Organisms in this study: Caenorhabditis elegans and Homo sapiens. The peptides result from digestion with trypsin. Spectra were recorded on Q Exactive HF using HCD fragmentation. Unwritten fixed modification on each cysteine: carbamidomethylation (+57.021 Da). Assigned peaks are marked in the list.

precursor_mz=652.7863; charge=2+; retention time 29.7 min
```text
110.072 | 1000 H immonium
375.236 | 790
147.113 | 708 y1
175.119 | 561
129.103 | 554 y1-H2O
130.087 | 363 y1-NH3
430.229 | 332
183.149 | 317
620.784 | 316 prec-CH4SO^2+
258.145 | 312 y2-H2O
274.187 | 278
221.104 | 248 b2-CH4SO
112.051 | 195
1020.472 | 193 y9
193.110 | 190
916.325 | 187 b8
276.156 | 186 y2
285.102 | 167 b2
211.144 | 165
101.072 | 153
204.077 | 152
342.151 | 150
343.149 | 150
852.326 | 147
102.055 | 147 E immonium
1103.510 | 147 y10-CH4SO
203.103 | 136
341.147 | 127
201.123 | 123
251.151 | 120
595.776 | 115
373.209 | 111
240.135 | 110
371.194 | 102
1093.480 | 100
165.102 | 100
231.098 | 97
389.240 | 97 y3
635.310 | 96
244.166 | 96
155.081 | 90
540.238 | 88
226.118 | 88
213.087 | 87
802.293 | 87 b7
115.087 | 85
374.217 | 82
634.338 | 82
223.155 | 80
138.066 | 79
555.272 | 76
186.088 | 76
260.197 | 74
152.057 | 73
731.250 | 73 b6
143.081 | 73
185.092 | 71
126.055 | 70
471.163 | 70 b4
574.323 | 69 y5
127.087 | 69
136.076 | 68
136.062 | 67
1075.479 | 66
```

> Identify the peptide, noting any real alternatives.
HM(+15.99)GEMEANLEK (99%)

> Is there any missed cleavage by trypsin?
Count: 0.